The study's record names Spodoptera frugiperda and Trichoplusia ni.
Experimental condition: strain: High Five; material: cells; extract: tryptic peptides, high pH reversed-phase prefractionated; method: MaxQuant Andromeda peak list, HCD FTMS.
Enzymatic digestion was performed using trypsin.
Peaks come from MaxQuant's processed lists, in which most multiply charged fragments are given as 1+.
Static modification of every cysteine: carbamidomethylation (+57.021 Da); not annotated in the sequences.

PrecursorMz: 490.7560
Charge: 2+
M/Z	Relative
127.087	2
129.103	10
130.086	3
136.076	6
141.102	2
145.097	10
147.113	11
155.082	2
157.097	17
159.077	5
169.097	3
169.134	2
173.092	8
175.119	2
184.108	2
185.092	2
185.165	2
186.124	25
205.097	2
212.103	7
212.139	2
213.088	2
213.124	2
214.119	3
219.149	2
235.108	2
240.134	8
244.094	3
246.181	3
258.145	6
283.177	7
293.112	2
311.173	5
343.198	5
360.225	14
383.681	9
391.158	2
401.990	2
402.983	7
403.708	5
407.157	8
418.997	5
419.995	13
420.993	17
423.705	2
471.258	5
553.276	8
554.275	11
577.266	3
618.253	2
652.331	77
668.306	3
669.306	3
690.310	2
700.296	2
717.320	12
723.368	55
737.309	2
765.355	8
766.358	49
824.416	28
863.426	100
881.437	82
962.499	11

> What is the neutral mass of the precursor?
By the relation M = (m/z − 1.00728) × 2, M is 979.497 Da.

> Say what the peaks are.
m/z 147.113: y1 +K
m/z 246.181: y2 +V
m/z 360.225: y3 +N
m/z 652.331: y5 +YE
m/z 723.368: y6 +A
m/z 824.416: y7 +T
m/z 881.437: y8 +G
m/z 157.097: b2 +VG
m/z 258.145: b3 +T
m/z 130.086: y1-NH3
m/z 343.198: y3-NH3
m/z 471.258: y4-H2O
m/z 403.708: y7-H2O++
m/z 863.426: y8-H2O
m/z 240.134: b3-H2O
m/z 311.173: b4-H2O
m/z 717.320: b7-H2O
m/z 129.103: a2
m/z 145.097: int TA-CO
m/z 155.082: int TA-H2O
m/z 159.077: int GT
m/z 173.092: int TA
m/z 186.124: int NV-CO
m/z 214.119: int NV
m/z 235.108: int AY
m/z 244.094: int EN
m/z 293.112: int YE
m/z 407.157: int YEN
m/z 136.076: Y immonium

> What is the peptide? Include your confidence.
{"VGTAYENVK": "confident"}

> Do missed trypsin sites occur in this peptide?
The peptide contains none.

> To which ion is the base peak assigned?
m/z 863.426 is due to y8-H2O, that is, the last 8 residues (GTAYENVK), charge 1+ after loss of water.